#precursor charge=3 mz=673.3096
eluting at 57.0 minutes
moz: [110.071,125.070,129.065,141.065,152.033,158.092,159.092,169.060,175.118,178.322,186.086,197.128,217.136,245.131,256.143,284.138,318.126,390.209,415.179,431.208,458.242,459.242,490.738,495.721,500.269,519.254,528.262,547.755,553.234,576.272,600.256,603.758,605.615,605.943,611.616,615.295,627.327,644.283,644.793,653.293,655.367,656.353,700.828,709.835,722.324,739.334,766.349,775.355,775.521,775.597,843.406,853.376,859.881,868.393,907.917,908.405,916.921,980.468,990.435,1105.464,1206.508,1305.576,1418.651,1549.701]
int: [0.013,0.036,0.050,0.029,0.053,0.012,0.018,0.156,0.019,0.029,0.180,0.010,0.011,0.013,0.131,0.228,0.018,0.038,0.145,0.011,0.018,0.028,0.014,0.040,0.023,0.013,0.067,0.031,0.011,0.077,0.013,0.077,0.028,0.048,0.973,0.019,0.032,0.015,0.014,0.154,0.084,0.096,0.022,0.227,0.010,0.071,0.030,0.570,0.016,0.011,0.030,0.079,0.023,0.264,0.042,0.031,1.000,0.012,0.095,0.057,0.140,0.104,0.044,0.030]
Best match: GQPWMIVTDHNYGEGSAR, confident, 99%
PTMs: none
Chemical formula: C87H128N26O28S
Precursor error: -2.1 ppm
Matched intensity: 88%
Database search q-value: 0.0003
Measured neutral mass: 2016.907 Da
What each peak is:
ion	m/z
y1	175.12
y4	390.21
y5	519.25
y6	576.27
y7	739.33
y8	853.38
y9	990.44
y9++	495.72
y10	1105.46
y10++	553.23
y11	1206.51
y11++	603.76
y12	1305.58
y12++	653.29
y13	1418.65
y13++	709.84
y14	1549.70
y14++	775.36
y15++	868.39
y16++	916.92
y16+++	611.62
b2	186.09
b5	600.26
y12-H2O++	644.28
y13-H2O++	700.83
y14-H2O++	766.35
y15-NH3++	859.88
y16-H2O++	907.92
y16-NH3++	908.41
b2-NH3	169.06
a2	158.09
int(MI-CO)	217.14
int(MI)	245.13
int(PW-CO)	256.14
int(PW)	284.14
int(WM)	318.13
int(PWM)	415.18
int(WMI)	431.21
int(PWMI)	528.26
int(PWMIV)	627.33
imm H	110.07
imm W	159.09

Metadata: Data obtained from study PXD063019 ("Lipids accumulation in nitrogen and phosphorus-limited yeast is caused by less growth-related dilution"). The study's record names Yarrowia lipolytica and Rhodotorula toruloides. Sample details: strain: IFO0880; material: cells; method: label-free data-dependent acquisition, Orbitrap Fusion Lumos. The digesting enzyme was trypsin. Tandem mass spectra were obtained by HCD.